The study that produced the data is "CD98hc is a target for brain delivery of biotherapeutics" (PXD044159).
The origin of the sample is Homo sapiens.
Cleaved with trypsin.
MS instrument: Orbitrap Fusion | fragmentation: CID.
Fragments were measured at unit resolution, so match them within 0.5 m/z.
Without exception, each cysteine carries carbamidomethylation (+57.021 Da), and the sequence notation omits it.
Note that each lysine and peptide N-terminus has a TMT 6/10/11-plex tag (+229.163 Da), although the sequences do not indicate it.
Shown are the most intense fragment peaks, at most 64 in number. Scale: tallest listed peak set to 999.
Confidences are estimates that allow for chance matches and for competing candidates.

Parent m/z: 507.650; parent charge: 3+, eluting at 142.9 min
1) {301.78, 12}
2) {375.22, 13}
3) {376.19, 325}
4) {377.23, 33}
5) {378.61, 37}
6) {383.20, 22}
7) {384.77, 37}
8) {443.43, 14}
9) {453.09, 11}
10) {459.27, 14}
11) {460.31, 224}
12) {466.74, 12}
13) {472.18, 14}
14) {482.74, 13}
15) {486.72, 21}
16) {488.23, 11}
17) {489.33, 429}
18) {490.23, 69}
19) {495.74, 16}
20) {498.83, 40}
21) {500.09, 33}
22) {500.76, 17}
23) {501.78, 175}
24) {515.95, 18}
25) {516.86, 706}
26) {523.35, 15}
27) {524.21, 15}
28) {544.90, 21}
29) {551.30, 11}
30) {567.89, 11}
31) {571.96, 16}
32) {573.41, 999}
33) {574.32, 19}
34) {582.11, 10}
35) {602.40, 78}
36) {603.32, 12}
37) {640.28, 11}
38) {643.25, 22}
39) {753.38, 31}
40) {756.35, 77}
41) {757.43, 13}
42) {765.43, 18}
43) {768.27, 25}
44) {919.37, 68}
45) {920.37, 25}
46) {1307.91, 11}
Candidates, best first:
* NPMALYILK	99%
Molecular formula: C66[13C]8H123N13[15N]2O16S
Monoisotopic mass: 1519.9202 Da
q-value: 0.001
Measured neutral mass: 1519.928 Da
Annotation:
376.19 → y_1 +K
489.33 → y_2 +L
602.40 → y_3 +I
765.43 → y_4 +Y
383.20 → y_4²⁺
643.25 → b_4
756.35 → b_5 +L
378.61 → b_5²⁺
919.37 → b_6 +Y
460.31 → b_6²⁺
516.86 → b_7²⁺ +I
573.41 → b_8²⁺ +L
501.78 → precursor-H2O³⁺
377.23 → y_1+i
490.23 → y_2+i
603.32 → y_3+i
757.43 → b_5+i
920.37 → b_6+i